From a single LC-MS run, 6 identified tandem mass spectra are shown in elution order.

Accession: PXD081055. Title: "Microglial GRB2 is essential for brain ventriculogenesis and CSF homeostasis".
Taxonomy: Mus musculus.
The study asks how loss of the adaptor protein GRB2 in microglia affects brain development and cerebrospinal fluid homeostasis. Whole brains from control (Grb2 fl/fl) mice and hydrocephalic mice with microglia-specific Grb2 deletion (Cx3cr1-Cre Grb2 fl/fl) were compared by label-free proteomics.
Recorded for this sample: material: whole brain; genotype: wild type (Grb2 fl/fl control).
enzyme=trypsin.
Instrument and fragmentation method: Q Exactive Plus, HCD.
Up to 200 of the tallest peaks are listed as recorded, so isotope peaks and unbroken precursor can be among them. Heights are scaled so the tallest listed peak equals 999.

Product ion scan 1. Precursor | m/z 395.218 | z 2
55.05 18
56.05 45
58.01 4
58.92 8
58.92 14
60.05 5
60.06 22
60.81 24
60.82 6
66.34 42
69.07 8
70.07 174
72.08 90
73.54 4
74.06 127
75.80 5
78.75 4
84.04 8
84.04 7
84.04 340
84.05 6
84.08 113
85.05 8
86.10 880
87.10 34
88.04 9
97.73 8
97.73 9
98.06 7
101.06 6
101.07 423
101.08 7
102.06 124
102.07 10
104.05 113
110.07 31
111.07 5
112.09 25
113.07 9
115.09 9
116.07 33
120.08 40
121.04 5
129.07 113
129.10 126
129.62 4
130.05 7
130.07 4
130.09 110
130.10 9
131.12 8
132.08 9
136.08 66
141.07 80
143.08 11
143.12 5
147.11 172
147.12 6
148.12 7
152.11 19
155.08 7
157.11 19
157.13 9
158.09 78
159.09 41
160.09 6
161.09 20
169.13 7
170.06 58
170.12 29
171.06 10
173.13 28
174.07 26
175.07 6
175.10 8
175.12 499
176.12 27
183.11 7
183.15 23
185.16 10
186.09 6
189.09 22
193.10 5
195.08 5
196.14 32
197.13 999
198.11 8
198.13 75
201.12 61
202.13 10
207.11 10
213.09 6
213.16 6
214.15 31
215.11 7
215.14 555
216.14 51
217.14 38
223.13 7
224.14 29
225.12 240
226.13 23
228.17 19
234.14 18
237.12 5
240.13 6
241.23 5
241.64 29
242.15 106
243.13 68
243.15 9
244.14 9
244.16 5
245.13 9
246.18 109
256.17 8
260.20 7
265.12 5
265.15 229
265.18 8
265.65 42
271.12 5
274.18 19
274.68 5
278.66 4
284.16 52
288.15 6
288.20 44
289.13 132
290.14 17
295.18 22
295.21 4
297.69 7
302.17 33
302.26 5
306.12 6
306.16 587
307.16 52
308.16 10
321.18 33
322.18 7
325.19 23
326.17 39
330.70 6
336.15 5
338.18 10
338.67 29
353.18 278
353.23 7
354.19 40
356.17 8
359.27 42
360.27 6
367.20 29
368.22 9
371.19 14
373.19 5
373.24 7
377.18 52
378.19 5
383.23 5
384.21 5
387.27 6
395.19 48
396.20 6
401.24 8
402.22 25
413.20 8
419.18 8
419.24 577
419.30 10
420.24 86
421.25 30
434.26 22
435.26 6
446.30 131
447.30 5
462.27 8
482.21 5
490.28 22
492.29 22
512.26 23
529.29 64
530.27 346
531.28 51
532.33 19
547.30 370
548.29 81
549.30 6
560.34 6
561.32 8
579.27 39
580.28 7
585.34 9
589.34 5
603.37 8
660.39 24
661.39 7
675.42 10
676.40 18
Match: ELGAMLR - near certain, 99%
Labelled peaks: 84.04 imm. E-H2O, 85.05 imm. E-H2O+i, 86.10 imm. L/I, 87.10 imm. L/I+i, 101.07 internal GA-CO, 102.06 a1, 102.07 internal GA-CO+i, 104.05 imm. M, 112.09 imm. R-NH3, 129.07 internal GA, 157.11 y1-H2O, 158.09 y1-NH3, 175.12 y1, 176.12 y1+i, 215.14 a2, 216.14 a2+i, 217.14 internal ML-CO, 225.12 b2-H2O, 226.13 b2-H2O+i, 242.15 internal LGA, 243.13 b2, 243.15 internal LGA+i, 244.14 b2+i, 245.13 internal ML, 288.20 y2, 330.70 y6(2+), 353.18 b4-H2O, 354.19 b4-H2O+i, 371.19 b4, 373.19 internal LGAM, 402.22 y3-NH3, 419.24 y3, 420.24 y3+i, 421.25 y3+2i, 490.28 y4, 530.27 y5-NH3, 531.28 y5-NH3+i, 547.30 y5, 660.39 y6, 661.39 y6+i

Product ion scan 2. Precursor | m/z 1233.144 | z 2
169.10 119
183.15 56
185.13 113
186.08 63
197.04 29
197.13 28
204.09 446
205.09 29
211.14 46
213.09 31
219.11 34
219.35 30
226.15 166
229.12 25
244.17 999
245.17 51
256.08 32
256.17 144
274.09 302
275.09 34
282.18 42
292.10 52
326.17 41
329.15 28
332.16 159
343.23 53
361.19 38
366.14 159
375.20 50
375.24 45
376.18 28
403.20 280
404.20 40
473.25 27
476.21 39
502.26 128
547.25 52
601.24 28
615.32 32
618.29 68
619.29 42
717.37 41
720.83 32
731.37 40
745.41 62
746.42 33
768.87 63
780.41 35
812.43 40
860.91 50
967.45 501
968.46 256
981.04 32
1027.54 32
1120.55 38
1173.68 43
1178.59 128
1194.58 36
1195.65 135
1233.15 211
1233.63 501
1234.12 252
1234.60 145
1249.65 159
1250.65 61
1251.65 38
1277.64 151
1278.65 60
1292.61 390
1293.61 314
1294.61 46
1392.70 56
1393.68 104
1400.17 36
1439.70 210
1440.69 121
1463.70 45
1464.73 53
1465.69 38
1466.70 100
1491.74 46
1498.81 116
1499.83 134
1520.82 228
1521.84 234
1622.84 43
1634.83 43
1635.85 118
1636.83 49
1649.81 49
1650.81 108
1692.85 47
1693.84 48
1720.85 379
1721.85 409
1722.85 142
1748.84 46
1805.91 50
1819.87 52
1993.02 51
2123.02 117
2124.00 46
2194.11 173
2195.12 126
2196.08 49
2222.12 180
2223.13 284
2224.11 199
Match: IAAFADAAVDPIDFPLAPAYAVPK and a sodium ion in place of a proton (+21.982 Da), position not fixed by the fragments - very likely, 90%
Labelled peaks: 185.13 b2, 226.15 y2-H2O, 244.17 y2, 245.17 y2+i, 256.17 b3, 282.18 internal PLA, 326.17 internal PID, 329.15 internal ADAA, 332.16 internal PAY, 343.23 y3, 361.19 internal AAFA, 403.20 internal APAY, 404.20 internal APAY+i, 731.37 b8, 745.41 y7, 746.42 y7+i, 812.43 b9-H2O, 967.45 b10, 1173.68 y11, 1292.61 b13, 1293.61 b13+i, 1294.61 b13+2i, 1439.70 b14, 1498.81 y14, 1635.85 y15, 1649.81 b16, 1692.85 a17, 1693.84 a17+i, 1720.85 b17, 1721.85 b17+i, 1722.85 b17+2i, 1805.91 y17, 2123.02 b21, 2194.11 a22, 2195.12 a22+i, 2222.12 b22, 2223.13 b22+i

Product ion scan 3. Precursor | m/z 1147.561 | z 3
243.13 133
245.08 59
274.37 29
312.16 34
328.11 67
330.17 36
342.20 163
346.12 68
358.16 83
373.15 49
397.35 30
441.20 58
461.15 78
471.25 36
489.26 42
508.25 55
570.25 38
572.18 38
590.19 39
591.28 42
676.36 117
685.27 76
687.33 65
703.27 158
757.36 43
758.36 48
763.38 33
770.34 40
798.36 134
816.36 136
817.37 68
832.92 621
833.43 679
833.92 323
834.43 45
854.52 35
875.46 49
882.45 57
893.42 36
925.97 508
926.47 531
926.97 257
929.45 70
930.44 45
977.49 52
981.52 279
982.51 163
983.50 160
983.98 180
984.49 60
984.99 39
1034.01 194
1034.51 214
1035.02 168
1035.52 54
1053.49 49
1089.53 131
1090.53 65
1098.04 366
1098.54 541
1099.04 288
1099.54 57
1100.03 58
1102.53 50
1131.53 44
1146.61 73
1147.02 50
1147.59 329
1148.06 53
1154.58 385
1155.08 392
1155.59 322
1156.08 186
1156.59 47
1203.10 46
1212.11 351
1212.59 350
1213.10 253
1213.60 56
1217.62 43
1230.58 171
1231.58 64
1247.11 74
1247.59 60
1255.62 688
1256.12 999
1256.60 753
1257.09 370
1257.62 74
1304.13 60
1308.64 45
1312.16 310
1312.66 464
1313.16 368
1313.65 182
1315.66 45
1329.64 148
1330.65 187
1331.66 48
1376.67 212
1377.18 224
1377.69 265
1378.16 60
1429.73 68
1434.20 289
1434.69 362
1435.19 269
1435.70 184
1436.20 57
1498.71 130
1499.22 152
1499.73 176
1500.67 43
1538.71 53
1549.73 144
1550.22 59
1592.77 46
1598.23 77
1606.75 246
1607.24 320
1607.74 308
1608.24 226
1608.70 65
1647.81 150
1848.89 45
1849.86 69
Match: LLDTEDELSDIQTDSVPSEVRDWLASTFTR with an M+2 precursor - near certain, 99%
Labelled peaks: 243.13 internal EL, 245.08 internal ED, 312.16 internal LDT-H2O, 328.11 internal DTE-H2O, 330.17 internal LDT, 342.20 b3, 346.12 internal DTE, 358.16 internal DEL, 461.15 internal DTED, 676.36 y11(2+), 687.33 b6, 798.36 b7-H2O, 816.36 b7, 817.37 b7+i, 832.92 y14(2+), 833.43 y14(2+)+i, 833.92 y14(2+)+2i, 834.43 y14(2+)+3i, 882.45 y15(2+), 925.97 y16(2+), 926.47 y16(2+)+i, 926.97 y16(2+)+2i, 929.45 b8, 981.52 y8, 983.50 y17(2+), 1034.01 y18(2+), 1034.51 y18(2+)+i, 1035.02 y18(2+)+2i, 1035.52 y18(2+)+3i, 1089.53 y19-NH3(2+), 1098.04 y19(2+), 1098.54 y19(2+)+i, 1099.04 y19(2+)+2i, 1099.54 y19(2+)+3i, 1131.53 b10, 1154.58 y20(2+), 1155.08 y20(2+)+i, 1155.59 y20(2+)+2i, 1156.08 y20(2+)+3i, 1203.10 y21-H2O(2+), 1212.11 y21(2+), 1247.11 y22-NH3(2+), 1255.62 y22(2+), 1256.12 y22(2+)+i, 1312.16 y23(2+), 1312.66 y23(2+)+i, 1313.16 y23(2+)+2i, 1313.65 y23(2+)+3i, 1376.67 y24(2+), 1377.18 y24(2+)+i, 1377.69 y24(2+)+2i, 1434.20 y25(2+), 1434.69 y25(2+)+i, 1435.19 y25(2+)+2i, 1435.70 y25(2+)+3i, 1498.71 y26(2+), 1499.22 y26(2+)+i, 1499.73 y26(2+)+2i, 1598.23 y28-NH3(2+), 1606.75 y28(2+), 1607.24 y28(2+)+i, 1607.74 y28(2+)+2i, 1608.24 y28(2+)+3i, 1647.81 y14-NH3

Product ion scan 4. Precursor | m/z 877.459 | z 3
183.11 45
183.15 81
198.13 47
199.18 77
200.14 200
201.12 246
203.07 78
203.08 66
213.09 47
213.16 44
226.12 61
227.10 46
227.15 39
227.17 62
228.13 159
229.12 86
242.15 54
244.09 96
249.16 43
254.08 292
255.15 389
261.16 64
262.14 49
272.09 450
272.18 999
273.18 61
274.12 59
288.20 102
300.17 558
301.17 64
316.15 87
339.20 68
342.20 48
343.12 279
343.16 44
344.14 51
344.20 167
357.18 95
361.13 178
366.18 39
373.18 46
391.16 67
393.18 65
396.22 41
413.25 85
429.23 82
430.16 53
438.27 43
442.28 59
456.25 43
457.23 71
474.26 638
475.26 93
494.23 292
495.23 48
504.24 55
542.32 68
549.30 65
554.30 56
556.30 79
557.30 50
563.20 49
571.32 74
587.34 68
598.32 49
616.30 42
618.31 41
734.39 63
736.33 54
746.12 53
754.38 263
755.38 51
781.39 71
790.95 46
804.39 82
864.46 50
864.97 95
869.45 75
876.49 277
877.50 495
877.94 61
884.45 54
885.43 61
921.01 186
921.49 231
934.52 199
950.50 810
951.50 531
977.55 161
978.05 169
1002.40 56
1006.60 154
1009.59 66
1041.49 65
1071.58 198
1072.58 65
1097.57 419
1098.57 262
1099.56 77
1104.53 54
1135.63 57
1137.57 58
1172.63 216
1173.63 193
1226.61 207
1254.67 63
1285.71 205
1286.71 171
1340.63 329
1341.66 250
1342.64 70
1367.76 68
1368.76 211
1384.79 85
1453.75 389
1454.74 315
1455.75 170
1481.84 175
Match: DSSASDILLDDIVLTHSLFLPTEK with an M+1 precursor - near certain, 99%
Labelled peaks: 203.07 b2, 229.12 y4-NH3(2+), 272.09 b3-H2O, 316.15 internal SDI, 342.20 internal DIL, 343.12 b4-H2O, 361.13 b4, 429.23 internal SDIL, 430.16 b5-H2O, 456.25 y4-H2O, 457.23 y4-NH3, 474.26 y4, 475.26 y4+i, 563.20 b6, 587.34 y5, 864.46 y15(2+), 864.97 y15(2+)+i, 884.45 b9-H2O, 921.01 y16(2+), 934.52 y8, 977.55 y17(2+), 978.05 y17(2+)+i, 1071.58 y9, 1072.58 y9+i, 1172.63 y10, 1173.63 y10+i, 1285.71 y11, 1286.71 y11+i, 1367.76 y12-NH3, 1368.76 y12-NH3+i, 1384.79 y12

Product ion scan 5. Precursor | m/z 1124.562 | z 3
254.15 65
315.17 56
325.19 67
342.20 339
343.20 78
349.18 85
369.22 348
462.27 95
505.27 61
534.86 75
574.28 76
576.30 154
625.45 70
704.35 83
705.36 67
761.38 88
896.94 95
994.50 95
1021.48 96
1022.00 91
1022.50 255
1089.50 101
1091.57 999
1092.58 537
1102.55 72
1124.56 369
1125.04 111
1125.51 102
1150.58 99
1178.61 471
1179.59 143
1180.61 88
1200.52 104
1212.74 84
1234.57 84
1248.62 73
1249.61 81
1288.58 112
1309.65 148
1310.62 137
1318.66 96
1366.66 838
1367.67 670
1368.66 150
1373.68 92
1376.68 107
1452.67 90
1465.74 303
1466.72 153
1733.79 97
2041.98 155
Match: DLLYAQGLGDITDMTNALVGMSPSSSLSALSSR with an M+1 precursor - very likely, 85%
Labelled peaks: 342.20 b3, 343.20 b3+i, 349.18 y3, 462.27 y4, 505.27 b4, 576.30 b5, 704.35 b6, 705.36 b6+i, 761.38 b7, 994.50 y10, 1091.57 y11, 1092.58 y11+i, 1178.61 y12, 1309.65 y13, 1366.66 y14, 1367.67 y14+i, 1368.66 y14+2i, 1465.74 y15

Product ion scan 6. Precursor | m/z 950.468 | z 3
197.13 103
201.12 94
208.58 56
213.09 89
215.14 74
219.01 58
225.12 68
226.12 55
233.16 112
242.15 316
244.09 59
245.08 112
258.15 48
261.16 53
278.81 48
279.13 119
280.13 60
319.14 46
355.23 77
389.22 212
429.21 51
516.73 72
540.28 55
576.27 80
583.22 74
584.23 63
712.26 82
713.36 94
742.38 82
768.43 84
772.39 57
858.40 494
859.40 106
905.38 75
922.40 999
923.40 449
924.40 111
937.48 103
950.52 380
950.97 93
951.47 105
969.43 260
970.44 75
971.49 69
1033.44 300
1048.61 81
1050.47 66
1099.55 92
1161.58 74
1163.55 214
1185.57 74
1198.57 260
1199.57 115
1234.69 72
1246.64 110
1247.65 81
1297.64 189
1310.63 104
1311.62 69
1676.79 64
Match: QLILDGQWDEVLQFIQPLEC[Carbamidomethyl]M[Oxidation]EK with an M+1 precursor - near certain, 98%
Labelled peaks: 225.12 b2-NH3, 226.12 internal QP, 233.16 internal FI-CO, 242.15 b2, 245.08 internal DE, 258.15 y2-H2O, 261.16 internal FI, 355.23 b3, 389.22 internal LQF, 516.73 y8-H2O(2+), 583.22 y4, 584.23 y4+i, 712.26 y5, 768.43 b7, 858.40 y7-CH4SO, 859.40 y7-CH4SO+i, 905.38 y7-NH3, 922.40 y7, 923.40 y7+i, 924.40 y7+2i, 937.48 b8-NH3, 1033.44 y8-NH3, 1050.47 y8, 1099.55 y9-CH4SO, 1163.55 y9, 1198.57 b10, 1199.57 b10+i, 1297.64 b11, 1310.63 y10